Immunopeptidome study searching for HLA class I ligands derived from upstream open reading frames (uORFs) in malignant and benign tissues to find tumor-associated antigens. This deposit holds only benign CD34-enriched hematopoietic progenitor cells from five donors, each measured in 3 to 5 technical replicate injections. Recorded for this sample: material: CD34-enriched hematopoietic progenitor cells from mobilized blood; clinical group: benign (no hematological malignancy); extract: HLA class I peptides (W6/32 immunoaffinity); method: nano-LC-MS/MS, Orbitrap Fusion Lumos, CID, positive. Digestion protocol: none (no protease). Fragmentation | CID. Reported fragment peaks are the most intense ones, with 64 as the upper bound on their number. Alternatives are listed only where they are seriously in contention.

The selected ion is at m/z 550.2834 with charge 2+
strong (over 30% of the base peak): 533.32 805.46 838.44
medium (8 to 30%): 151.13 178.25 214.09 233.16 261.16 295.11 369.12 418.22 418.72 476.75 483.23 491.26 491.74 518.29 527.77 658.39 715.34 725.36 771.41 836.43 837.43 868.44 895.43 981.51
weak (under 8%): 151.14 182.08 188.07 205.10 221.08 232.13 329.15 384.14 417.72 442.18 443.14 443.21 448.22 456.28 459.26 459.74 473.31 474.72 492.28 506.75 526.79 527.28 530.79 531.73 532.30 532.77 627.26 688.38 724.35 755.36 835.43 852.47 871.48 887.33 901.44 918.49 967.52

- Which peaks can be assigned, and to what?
  232.13: y2
473.31: y4
658.39: y6
805.46: y7
476.75: y8^2
295.11: b2
442.18: b3
627.26: b5
755.36: b6
868.44: b7
491.74: b8^2
456.28: y4-17
918.49: b8-64
483.23: b8-17^2
518.29: precursor-64^2

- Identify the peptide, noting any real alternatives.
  {"FM[+15.9949]FGQKLNV": "confident"}

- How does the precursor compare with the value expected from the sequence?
  Since the calculated m/z is 550.2839, the error works out to -0.9 ppm.

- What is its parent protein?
  Heterogeneous nuclear ribonucleoprotein L (HNRNPL, P14866), residues 443 to 451.